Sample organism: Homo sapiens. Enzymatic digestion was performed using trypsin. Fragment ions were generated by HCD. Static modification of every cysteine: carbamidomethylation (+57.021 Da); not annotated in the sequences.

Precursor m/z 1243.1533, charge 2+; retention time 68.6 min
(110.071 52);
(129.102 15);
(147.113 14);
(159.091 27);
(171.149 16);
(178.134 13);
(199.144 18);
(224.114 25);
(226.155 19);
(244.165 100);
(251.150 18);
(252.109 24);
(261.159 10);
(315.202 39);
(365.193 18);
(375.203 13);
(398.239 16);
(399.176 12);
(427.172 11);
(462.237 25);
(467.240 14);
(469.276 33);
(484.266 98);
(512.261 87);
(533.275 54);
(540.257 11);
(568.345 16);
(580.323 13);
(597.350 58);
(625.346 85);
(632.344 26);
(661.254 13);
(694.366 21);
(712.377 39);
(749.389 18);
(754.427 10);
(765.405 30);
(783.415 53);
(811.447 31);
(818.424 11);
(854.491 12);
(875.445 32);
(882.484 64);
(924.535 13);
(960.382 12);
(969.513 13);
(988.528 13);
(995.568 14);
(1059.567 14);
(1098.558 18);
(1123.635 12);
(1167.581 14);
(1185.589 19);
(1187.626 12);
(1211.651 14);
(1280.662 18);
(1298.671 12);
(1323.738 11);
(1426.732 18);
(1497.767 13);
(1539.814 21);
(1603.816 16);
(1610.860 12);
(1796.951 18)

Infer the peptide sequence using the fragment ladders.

Converting the precursor at m/z 1243.1533 (2+) to neutral mass gives 2484.292 Da.

For the y series, read from the C-terminus and start from water plus a proton (19.018):
y1 147.113: +128.095 = K
y2 244.165: +97.052 = P
y3 315.202: +71.037 = A
y4 462.237: +147.035 = M(+15.99)
y5 533.275: +71.038 = A
y6 632.344: +99.069 = V
y7 818.424: +186.080 = W
y8 875.445: +57.021 = G
y9 988.528: +113.083 = L/I
y10 1059.567: +71.039 = A
y11 1187.626: +128.059 = Q
y(n) 1603.816: +416.190 = a gap that this step does not resolve
Remainder from the last y ion to MH+: 881.48 = a gap that this step does not resolve

Start at 1.007 (a proton) and follow the b series from the N-terminus:
b2 261.159: +260.152 = maybe F + L/I; order not shown
b3 375.203: +114.044 = N
b4 512.261: +137.058 = H
b5 625.346: +113.085 = L/I
b6 712.377: +87.031 = S
b7 783.415: +71.038 = A
b8 882.484: +99.069 = V
b9 969.513: +87.029 = S
b10 1098.558: +129.045 = E
b11 1185.589: +87.031 = S
b12 1298.671: +113.082 = L/I
b13 1426.732: +128.061 = Q
b14 1497.767: +71.035 = A
b15 1610.860: +113.093 = L/I

So far the sequence reads [260.152 Da]NHLSAVSESLQALGWVAM(+15.99)APK, with masses in place of the unread parts. I and L are not distinguished.

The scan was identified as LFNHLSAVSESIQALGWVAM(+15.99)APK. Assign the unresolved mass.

The gap of 260.152 is LF, calculated 260.152.
The peptide's calculated mass is 2484.284 Da.

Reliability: 0.99
Peak identities:
mz,ion
244.165,y2
484.266,a4
512.261,b4
625.346,b5
882.484,b8
597.350,a5
533.275,y5
783.415,b7
110.071,imm. H
315.202,y3
712.377,b6
469.276,y5-CH4SO
875.445,y8
811.447,y8-CH4SO
765.405,b7-H2O
159.091,imm. W
632.344,y6
224.114,int. NH-CO
462.237,y4
252.109,int. NH
1539.814,y15-CH4SO
226.155,y2-H2O
1185.589,b11
251.150,int. HL
365.193,int. NHL
1426.732,b13
749.389,b14++
1796.951,y18-CH4SO
1098.558,b10
1280.662,b12-H2O
568.345,y6-CH4SO
398.239,y4-CH4SO
1603.816,y15
129.102,y1-H2O
1167.581,b11-H2O
995.568,y10-CH4SO
147.113,y1
1059.567,y10
1497.767,b14
988.528,y9
969.513,b9
924.535,y9-CH4SO
375.203,b3
854.491,a8
1298.671,b12
1610.860,b15
399.176,int. FNH
1187.626,y11
818.424,y7
1323.738,y13-CH4SO
261.159,b2
754.427,y7-CH4SO